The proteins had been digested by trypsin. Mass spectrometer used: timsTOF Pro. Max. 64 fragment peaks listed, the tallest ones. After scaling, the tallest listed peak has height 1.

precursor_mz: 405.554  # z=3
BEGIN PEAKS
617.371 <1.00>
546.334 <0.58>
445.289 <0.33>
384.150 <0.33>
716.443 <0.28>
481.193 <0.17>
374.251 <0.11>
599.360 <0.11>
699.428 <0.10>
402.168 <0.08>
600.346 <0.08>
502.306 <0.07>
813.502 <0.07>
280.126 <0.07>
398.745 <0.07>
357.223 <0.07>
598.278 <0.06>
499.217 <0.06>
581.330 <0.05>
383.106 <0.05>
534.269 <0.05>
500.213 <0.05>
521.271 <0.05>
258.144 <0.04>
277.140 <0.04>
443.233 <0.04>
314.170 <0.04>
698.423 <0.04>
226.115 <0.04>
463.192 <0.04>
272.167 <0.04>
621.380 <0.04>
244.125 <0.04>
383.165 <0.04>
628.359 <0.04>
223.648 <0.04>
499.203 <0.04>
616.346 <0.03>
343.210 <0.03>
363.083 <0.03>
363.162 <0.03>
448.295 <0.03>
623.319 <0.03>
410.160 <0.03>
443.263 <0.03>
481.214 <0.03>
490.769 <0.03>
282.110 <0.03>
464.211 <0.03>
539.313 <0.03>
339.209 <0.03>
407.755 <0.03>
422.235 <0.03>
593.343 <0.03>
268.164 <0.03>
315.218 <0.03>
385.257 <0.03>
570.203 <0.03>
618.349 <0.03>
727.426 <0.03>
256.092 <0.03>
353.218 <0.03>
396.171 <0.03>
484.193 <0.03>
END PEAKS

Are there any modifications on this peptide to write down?
No.

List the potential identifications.
1. QASDPVATAAKR | 99%

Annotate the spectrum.
internal PVA 268.16, y3-NH3 357.22, y3 374.25, b4-H2O 384.15, y8-NH3(2+) 398.75, b4 402.17, y4 445.29, b5 499.22, y5 546.33, b6 598.28, y6-H2O 599.36, y6-NH3 600.35, y6 617.37, y7-H2O 698.42, y7-NH3 699.43, y7 716.44, y8 813.50